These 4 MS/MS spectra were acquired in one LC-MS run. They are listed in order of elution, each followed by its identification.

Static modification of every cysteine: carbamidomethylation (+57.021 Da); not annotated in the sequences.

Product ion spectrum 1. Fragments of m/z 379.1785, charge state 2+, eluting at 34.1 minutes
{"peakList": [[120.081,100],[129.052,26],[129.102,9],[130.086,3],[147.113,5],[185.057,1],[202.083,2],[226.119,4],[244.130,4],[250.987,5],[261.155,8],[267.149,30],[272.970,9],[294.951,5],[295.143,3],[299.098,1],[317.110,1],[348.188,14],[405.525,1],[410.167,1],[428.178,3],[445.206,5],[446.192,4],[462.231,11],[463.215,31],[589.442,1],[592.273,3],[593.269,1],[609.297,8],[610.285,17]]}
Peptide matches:
- FFN[Deamidated]SNK (very strong, 99%)
Matched peaks: 147.113 (y1), 261.155 (y2), 348.188 (y3), 463.215 (y4), 610.285 (y5), 295.143 (b2), 410.167 (b3), 129.102 (y1-H2O), 130.086 (y1-NH3), 244.130 (y2-NH3), 445.206 (y4-H2O), 446.192 (y4-NH3), 592.273 (y5-H2O), 267.149 (a2), 202.083 (int. SN), 299.098 (int. N[Deamidated]SN-H2O), 317.110 (int. N[Deamidated]SN), 120.081 (imm(F))

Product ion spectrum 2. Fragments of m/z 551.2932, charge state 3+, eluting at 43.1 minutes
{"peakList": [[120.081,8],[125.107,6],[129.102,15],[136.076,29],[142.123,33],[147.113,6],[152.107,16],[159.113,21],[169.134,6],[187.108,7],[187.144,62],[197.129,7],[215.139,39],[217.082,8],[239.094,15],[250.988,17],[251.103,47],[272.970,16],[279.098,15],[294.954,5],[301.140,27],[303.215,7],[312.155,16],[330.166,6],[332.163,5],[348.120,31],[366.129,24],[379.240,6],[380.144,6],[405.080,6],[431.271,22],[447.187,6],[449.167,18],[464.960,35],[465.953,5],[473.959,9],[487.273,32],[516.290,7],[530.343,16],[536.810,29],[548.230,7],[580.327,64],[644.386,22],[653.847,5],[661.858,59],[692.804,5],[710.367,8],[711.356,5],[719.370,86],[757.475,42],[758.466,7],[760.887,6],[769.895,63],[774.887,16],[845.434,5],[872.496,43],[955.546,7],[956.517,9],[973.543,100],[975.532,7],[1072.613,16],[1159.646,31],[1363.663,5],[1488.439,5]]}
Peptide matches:
- LTN[Deamidated]YSVTDLNVQRK (very strong, 99%)
Matched peaks: 147.113 (y1), 303.215 (y2), 431.271 (y3), 530.343 (y4), 644.386 (y5), 757.475 (y6), 379.240 (y6++), 872.496 (y7), 973.543 (y8), 487.273 (y8++), 1072.613 (y9), 536.810 (y9++), 1159.646 (y10), 580.327 (y10++), 661.858 (y11++), 719.370 (y12++), 769.895 (y13++), 215.139 (b2), 330.166 (b3), 129.102 (y1-H2O), 956.517 (y8-NH3), 710.367 (y12-H2O++), 760.887 (y13-H2O++), 197.129 (b2-H2O), 312.155 (b3-H2O), 187.144 (a2), 159.113 (int. SV-CO), 187.108 (int. SV), 217.082 (int. TN[Deamidated]), 251.103 (int. YS), 279.098 (int. N[Deamidated]Y), 348.120 (int. N[Deamidated]YS-H2O), 366.129 (int. N[Deamidated]YS), 380.144 (int. TN[Deamidated]Y), 136.076 (imm(Y))

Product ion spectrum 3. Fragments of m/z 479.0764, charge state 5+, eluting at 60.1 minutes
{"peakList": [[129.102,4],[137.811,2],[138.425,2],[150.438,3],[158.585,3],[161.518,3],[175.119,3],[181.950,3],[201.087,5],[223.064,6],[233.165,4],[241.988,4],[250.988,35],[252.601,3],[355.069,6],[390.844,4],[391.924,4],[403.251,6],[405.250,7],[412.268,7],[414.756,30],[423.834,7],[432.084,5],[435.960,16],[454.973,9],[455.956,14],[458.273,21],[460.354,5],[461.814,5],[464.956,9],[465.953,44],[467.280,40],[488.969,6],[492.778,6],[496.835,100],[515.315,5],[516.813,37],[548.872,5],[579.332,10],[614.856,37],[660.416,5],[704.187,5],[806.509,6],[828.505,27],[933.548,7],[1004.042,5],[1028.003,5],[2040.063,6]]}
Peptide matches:
- KAIHELIQVMAELSPAAKTGKR (strong, 90%)
Matched peaks: 175.119 (y1), 660.416 (y6), 828.505 (y8), 414.756 (y8++), 458.273 (y9++), 614.856 (y12++), 579.332 (b5), 403.251 (b7++), 933.548 (b8), 467.280 (b8++), 516.813 (b9++)

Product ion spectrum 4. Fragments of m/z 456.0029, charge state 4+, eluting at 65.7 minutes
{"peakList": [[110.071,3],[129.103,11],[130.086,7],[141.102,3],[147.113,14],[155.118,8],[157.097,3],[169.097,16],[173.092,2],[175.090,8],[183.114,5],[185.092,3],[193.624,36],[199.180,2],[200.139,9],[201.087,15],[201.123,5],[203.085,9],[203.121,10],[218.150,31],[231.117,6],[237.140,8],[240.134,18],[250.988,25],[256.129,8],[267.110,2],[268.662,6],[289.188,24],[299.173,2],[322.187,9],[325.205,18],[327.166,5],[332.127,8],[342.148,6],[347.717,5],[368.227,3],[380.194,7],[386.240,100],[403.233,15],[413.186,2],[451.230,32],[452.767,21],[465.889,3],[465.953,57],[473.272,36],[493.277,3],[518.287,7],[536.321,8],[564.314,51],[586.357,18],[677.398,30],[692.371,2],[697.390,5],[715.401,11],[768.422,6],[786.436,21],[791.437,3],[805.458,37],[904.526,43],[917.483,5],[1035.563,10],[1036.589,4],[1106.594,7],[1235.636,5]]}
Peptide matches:
- AIHELIQVMAELSPAAK (very strong, 99%)
Matched peaks: 147.113 (y1), 218.150 (y2), 289.188 (y3), 386.240 (y4), 193.624 (y4++), 473.272 (y5), 237.140 (y5++), 586.357 (y6), 715.401 (y7), 786.436 (y8), 917.483 (y9), 322.187 (b3), 451.230 (b4), 564.314 (b5), 677.398 (b6), 805.458 (b7), 403.233 (b7++), 904.526 (b8), 452.767 (b8++), 1035.563 (b9), 518.287 (b9++), 1106.594 (b10), 1235.636 (b11), 129.103 (y1-H2O), 130.086 (y1-NH3), 200.139 (y2-H2O), 201.123 (y2-NH3), 368.227 (y4-H2O), 697.390 (y7-H2O), 768.422 (y8-H2O), 536.321 (a5), 141.102 (int. PA-CO), 157.097 (int. SP-CO), 169.097 (int. PA), 173.092 (int. AE-CO), 175.090 (int. MA-CO), 185.092 (int. SP), 201.087 (int. AE), 203.085 (int. MA), 203.121 (int. VM-CO), 231.117 (int. VM), 240.134 (int. PAA), 256.129 (int. SPA), 267.110 (int. HE), 327.166 (int. SPAA), 332.127 (int. MAE), 380.194 (int. IHE), 493.277 (int. IHEL), 110.071 (imm(H))

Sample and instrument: The sample material stems from Homo sapiens. The proteins had been digested by trypsin. Frag. method: HCD.